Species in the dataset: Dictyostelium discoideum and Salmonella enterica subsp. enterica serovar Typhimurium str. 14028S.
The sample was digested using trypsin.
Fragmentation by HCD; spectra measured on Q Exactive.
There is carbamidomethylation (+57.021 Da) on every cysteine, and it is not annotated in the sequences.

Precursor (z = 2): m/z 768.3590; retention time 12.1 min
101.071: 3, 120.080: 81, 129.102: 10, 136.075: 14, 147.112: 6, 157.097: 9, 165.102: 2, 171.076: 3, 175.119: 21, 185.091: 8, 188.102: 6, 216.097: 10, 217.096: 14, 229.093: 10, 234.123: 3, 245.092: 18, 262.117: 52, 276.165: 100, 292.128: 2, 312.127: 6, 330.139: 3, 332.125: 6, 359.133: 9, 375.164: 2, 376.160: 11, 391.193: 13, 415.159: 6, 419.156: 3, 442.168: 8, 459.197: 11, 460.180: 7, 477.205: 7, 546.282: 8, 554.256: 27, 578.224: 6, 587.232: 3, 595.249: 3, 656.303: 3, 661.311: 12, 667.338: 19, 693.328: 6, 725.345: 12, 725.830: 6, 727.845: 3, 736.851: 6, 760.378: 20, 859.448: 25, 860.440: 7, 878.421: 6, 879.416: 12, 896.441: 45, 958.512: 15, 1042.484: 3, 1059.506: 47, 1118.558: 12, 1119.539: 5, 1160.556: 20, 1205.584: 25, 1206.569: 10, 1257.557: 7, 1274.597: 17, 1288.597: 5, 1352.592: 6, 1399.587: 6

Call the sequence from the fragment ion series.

The neutral mass calculated from the precursor m/z 768.3590 and charge 2+ is 1534.703 Da.

y ions: C-terminus first, starting mass water plus a proton (19.018):
y1 175.119: +156.101 = R
y2 276.165: +101.046 = T
y3 391.193: +115.028 = D
y4 554.256: +163.063 = Y
y5 667.338: +113.082 = L/I
y7 896.441: +229.103 = a mass that would fit Q + T
y8 1059.506: +163.065 = Y
y9 1160.556: +101.050 = T
y10 1274.597: +114.041 = N
From: last y ion; to: whole peptide (MH+); difference: 261.11 = a mass that would fit F + N

b series read N-terminus first; origin at a proton (1.007):
b2 262.117: +261.110 = a mass that would fit F + N
b3 376.160: +114.043 = N
b4 477.205: +101.045 = T

From these steps alone: <gap 261.110>NTY<gap 229.103>LYDTR. Mass does not tell L from I, so L stands for either.

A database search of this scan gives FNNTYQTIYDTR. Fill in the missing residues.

- FN: calculated 261.111, observed 261.110
- QT: calculated 229.106, observed 229.103
Whole peptide: calculated 1534.705 Da, measured 1534.703.

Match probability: 99%
Annotated peaks: imm. Q 101.071 | imm. F 120.080 | imm. Y 136.075 | y1 175.119 | internal-NT-CO 188.102 | internal-NT 216.097 | internal-NN 229.093 | a2 234.123 | b2-NH3 245.092 | b2 262.117 | y2 276.165 | internal-YQ 292.128 | internal-NNT-H2O 312.127 | internal-NNT 330.139 | b3-NH3 359.133 | b3 376.160 | y3 391.193 | b4-H2O 459.197 | b4-NH3 460.180 | b4 477.205 | y4 554.256 | y5 667.338 | y7-NH3 879.416 | y7 896.441 | y8-NH3 1042.484 | y8 1059.506 | y9 1160.556 | y10-NH3 1257.557 | y10 1274.597